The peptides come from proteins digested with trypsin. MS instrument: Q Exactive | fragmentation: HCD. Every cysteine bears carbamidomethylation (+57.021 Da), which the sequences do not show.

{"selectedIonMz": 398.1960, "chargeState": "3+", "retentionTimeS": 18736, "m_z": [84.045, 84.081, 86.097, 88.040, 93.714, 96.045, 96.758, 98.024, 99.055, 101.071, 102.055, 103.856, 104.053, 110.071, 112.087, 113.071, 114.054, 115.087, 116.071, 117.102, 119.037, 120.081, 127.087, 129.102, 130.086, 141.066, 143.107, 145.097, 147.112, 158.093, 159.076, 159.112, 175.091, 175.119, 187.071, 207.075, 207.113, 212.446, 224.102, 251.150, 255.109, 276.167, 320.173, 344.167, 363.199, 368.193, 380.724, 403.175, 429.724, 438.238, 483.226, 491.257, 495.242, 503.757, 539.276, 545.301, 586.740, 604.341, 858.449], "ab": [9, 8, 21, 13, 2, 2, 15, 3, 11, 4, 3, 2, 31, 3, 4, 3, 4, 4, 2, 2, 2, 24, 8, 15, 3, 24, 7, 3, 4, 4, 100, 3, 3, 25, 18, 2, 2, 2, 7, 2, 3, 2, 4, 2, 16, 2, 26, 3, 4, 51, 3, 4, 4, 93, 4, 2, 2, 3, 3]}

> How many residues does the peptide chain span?
Residue count: 10.

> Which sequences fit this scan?
DAMDRLQSTR
Match probability: 0.99

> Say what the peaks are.
y1+ 175.119, y2+ 276.167, y3+ 363.199, y4+ 491.257, y5+ 604.341, y6++ 380.724, y7++ 438.238, y8++ 503.757, y9++ 539.276, b2+ 187.071, y1-NH3+ 158.093, y7-NH3+ 858.449, y7-NH3++ 429.724, y8-NH3++ 495.242, a1+ 88.040, a2+ 159.076, int(MDR) 403.175, Q-NH3 immonium 84.045, L/I immonium 86.097, Q immonium 101.071, M immonium 104.053, R-NH3 immonium 112.087

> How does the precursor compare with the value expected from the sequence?
Compared with the calculated m/z (398.1961), the error amounts to -0.4 ppm.

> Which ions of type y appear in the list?
y1, y2, y3, y4, y5, y6, y7, y8 and y9.

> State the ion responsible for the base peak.
That peak, m/z 159.076, is a2+: the first 2 residues (DA), charge 1+, minus CO.

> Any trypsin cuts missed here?
The missed-cleavage count is 1, with no cut after R5.